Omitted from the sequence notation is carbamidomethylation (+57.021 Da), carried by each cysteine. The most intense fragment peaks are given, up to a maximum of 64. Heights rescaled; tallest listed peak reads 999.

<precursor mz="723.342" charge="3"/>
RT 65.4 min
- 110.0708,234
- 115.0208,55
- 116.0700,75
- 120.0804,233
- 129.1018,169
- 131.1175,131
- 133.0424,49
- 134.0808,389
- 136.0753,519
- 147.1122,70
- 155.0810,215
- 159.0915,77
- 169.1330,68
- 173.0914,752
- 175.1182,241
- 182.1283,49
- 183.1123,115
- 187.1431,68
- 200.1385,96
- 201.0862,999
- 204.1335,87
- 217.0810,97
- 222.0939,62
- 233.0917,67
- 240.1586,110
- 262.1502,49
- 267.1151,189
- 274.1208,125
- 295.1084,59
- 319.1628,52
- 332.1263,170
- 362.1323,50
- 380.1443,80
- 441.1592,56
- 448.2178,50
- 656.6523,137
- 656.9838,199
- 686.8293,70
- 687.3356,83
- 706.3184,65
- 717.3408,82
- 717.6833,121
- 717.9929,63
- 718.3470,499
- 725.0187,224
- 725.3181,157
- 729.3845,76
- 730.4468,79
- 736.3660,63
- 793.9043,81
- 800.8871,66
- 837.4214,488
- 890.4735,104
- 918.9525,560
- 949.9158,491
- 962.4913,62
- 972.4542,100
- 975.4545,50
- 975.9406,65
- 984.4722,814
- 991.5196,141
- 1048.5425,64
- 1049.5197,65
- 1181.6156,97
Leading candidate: [Gln->pyro-Glu]-QVDELDIWSHTNDTIGSVR
Confidence in the match: tentative, 60%
Peak identities:
- 110.0708,234 [immonium H]
- 115.0208,55 [n/a]
- 116.0700,75 [n/a]
- 120.0804,233 [n/a]
- 129.1018,169 [n/a]
- 131.1175,131 [n/a]
- 133.0424,49 [n/a]
- 134.0808,389 [n/a]
- 136.0753,519 [n/a]
- 147.1122,70 [n/a]
- 155.0810,215 [n/a]
- 159.0915,77 [immonium W]
- 169.1330,68 [n/a]
- 173.0914,752 [n/a]
- 175.1182,241 [y1]
- 182.1283,49 [n/a]
- 183.1123,115 [a2]
- 187.1431,68 [n/a]
- 200.1385,96 [n/a]
- 201.0862,999 [n/a]
- 204.1335,87 [n/a]
- 217.0810,97 [n/a]
- 222.0939,62 [n/a]
- 233.0917,67 [n/a]
- 240.1586,110 [n/a]
- 262.1502,49 [n/a]
- 267.1151,189 [n/a]
- 274.1208,125 [n/a]
- 295.1084,59 [n/a]
- 319.1628,52 [n/a]
- 332.1263,170 [n/a]
- 362.1323,50 [n/a]
- 380.1443,80 [n/a]
- 441.1592,56 [n/a]
- 448.2178,50 [n/a]
- 656.6523,137 [n/a]
- 656.9838,199 [n/a]
- 686.8293,70 [y12++]
- 687.3356,83 [y12++ isotope]
- 706.3184,65 [n/a]
- 717.3408,82 [prec-H2O+++]
- 717.6833,121 [prec-NH3+++]
- 717.9929,63 [n/a]
- 718.3470,499 [n/a]
- 725.0187,224 [n/a]
- 725.3181,157 [n/a]
- 729.3845,76 [y7-H2O]
- 730.4468,79 [n/a]
- 736.3660,63 [n/a]
- 793.9043,81 [n/a]
- 800.8871,66 [y14++]
- 837.4214,488 [n/a]
- 890.4735,104 [n/a]
- 918.9525,560 [n/a]
- 949.9158,491 [n/a]
- 962.4913,62 [y9]
- 972.4542,100 [n/a]
- 975.4545,50 [n/a]
- 975.9406,65 [n/a]
- 984.4722,814 [n/a]
- 991.5196,141 [n/a]
- 1048.5425,64 [n/a]
- 1049.5197,65 [n/a]
- 1181.6156,97 [n/a]

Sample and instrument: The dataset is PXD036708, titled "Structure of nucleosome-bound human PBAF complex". Species sampled: Homo sapiens. The sample: strain: Expi293F; material: purified recombinant PBAF complex bound to acetylated nucleosome; treatment: DSS cross-linking with ADP-BeF3. The digest was prepared with trypsin. These are HCD spectra acquired on Q Exactive.